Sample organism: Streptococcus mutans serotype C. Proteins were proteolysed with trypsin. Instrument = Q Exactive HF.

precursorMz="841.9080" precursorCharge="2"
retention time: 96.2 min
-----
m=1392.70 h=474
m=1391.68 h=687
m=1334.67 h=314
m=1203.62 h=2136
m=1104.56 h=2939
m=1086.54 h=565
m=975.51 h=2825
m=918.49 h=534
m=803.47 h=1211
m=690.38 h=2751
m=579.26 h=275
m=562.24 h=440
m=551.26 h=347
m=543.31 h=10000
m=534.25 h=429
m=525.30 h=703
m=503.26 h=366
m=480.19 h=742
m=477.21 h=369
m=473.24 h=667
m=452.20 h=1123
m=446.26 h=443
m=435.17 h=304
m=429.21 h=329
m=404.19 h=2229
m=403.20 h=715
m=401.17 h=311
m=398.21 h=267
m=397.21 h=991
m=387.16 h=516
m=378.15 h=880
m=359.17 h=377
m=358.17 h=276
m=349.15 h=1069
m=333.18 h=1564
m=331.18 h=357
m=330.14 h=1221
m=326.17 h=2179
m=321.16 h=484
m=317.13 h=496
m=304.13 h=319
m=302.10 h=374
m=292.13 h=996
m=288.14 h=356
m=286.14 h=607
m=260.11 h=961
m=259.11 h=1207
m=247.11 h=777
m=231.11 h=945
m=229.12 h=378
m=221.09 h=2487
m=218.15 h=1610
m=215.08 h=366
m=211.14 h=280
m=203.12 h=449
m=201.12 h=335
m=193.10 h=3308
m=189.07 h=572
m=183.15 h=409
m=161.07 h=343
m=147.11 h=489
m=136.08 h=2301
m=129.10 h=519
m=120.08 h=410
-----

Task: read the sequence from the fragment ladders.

In neutral form, the 2+ precursor at m/z 841.9080 has a mass of 1681.801 Da.

y series, read from the C-terminus, beginning at water plus a proton (19.018):
y1 147.11: +128.09 = K
y2 218.15: +71.04 = A
y3 333.18: +115.03 = D
y4 446.26: +113.08 = L/I
y5 543.31: +97.05 = P
y6 690.38: +147.07 = F
y7 803.47: +113.09 = L/I
y8 918.49: +115.02 = D
y9 975.51: +57.02 = G
y10 1104.56: +129.05 = E
y11 1203.62: +99.06 = V
y12 1334.67: +131.05 = M
y13 1391.68: +57.01 = G
Step from the final y ion to the whole peptide (MH+): 291.13 = a mass that would fit Q + Y

The b series goes from the N-terminus, and its starting value is a proton (1.007):
b2 221.09: +220.08 = a mass that would fit G + Y
b3 292.13: +71.04 = A
b4 349.15: +57.02 = G
b5 480.19: +131.04 = M
b6 579.26: +99.07 = V

From these steps alone: <gap 220.08>AGMVEGDLFPLDAK. Read L as L or I.

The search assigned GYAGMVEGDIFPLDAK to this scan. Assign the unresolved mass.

220.08 = GY (calculated 220.085)
The peptide's calculated mass is 1681.802 Da.

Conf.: 99%
Fragment ions: 120.08 [immonium F] | 129.10 [y1-H2O] | 136.08 [immonium Y] | 147.11 [y1] | 161.07 [int. GM-CO] | 183.15 [int. PL-CO] | 189.07 [int. GM] | 193.10 [a2] | 201.12 [y2-NH3] | 211.14 [int. PL] | 218.15 [y2] | 221.09 [b2] | 229.12 [int. VE] | 260.11 [int. AGM] | 286.14 [int. VEG] | 288.14 [int. GMV] | 292.13 [b3] | 302.10 [int. EGD] | 321.16 [a4] | 326.17 [int. PLD] | 333.18 [y3] | 349.15 [b4] | 359.17 [int. AGMV] | 401.17 [int. VEGD] | 446.26 [y4] | 452.20 [a5] | 473.24 [int. DIFP] | 480.19 [b5] | 525.30 [y5-H2O] | 543.31 [y5] | 551.26 [a6] | 579.26 [b6] | 690.38 [y6] | 803.47 [y7] | 918.49 [y8] | 975.51 [y9] | 1086.54 [y10-H2O] | 1104.56 [y10] | 1203.62 [y11] | 1334.67 [y12] | 1391.68 [y13]